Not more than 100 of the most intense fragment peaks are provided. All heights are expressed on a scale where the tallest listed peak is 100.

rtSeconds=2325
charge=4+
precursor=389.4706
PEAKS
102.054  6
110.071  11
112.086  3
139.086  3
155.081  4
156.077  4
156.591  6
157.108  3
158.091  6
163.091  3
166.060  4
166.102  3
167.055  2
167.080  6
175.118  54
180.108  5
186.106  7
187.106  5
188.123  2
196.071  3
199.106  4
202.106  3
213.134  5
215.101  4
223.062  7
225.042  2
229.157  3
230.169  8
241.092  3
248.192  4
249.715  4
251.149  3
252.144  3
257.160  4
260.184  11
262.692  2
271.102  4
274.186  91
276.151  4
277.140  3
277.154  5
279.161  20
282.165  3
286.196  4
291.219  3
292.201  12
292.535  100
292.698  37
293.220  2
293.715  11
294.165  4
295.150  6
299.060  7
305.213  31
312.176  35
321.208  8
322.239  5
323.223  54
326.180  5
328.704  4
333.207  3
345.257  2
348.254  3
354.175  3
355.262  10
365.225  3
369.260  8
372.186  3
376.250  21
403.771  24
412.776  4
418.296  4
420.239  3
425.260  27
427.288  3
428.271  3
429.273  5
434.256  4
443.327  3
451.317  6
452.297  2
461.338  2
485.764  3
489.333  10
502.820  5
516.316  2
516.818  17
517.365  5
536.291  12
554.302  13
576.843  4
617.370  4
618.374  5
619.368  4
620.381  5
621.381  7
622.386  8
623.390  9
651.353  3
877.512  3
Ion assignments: {"y1 +R": 175.118, "y2 +H": 312.176, "y2++": 156.591, "y3 +I": 425.260, "y3++": 213.134, "y4 +E": 554.302, "y5 +P": 651.353, "y5++": 326.180, "b1++ +(+304.21)-K(+304.21)": 369.260, "y1-H2O": 157.108, "y1-NH3": 158.091, "y2-H2O": 294.165, "y2-NH3": 295.150, "y4-H2O": 536.291, "b2-H3PO4++": 403.771, "b3-H3PO4++": 452.297, "b4-H3PO4++": 516.818, "imm E": 102.054, "imm H": 110.071, "imm R-NH3": 112.086, "tag ion": 305.213}
Top hit: (+304.21)-K(+304.21)S(+79.97)PEIHR - confident, 99%
Modifications: a TMTpro tag on the N-terminus, a TMTpro tag on K1 and phosphorylation on S2; Precursor mass error: -2.8 ppm; Bond coverage: 6 of 6; Order taken from the database: none

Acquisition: Phosphoproteomics runs (pSer/pThr/pTyr) of TMT-labelled multiplexed samples, acquired in several TMT batches, each fractionated before LC-MS. Sample details: fraction: 1. The digest was prepared with trypsin. How were the ions fragmented? By HCD.